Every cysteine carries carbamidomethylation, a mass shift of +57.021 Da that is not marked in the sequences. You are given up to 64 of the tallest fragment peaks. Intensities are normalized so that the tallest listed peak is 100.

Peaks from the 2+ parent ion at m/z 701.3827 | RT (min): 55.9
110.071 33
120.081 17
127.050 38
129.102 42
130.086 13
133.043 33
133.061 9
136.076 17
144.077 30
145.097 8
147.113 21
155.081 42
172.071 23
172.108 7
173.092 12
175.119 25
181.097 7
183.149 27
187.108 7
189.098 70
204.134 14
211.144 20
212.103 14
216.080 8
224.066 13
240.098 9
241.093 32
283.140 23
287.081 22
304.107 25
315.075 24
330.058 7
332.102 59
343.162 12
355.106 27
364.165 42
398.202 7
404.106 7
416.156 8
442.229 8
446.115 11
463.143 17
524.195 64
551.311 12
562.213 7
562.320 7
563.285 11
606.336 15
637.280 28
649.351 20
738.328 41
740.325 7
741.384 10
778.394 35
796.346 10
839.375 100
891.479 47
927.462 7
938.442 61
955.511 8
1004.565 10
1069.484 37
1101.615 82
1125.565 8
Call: ATQPIIESSTNIK
P(correct): 99%
PTMs: none | Theoretical neutral mass: 1400.7511 Da | Precursor error: -0.2 ppm | Intensity explained: 26% | Bonds covered: 8 of 12 | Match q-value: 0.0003 | Protein: Protein XRP2 (RP2, A7Z024) | Neutral mass: 1400.751 Da | Cleavage: one end was not made by the enzyme | Order taken from the database: A1-T2, S9-I12
Explained peaks: y1-H2O 129.10; y1-NH3 130.09; a2 145.10; y1 147.11; b2-H2O 155.08; b2 173.09; b3-H2O 283.14; b4 398.20; y10++ 551.31; y5 562.32; y11-H2O++ 606.34; y6 649.35; y7 778.39; y8 891.48; y9 1004.57; y10 1101.62

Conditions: This one is from Bos taurus. The sample: material: rod outer segment membranes. Enzyme: trypsin. The spectra come from Orbitrap Exploris 480, and fragmentation was by HCD.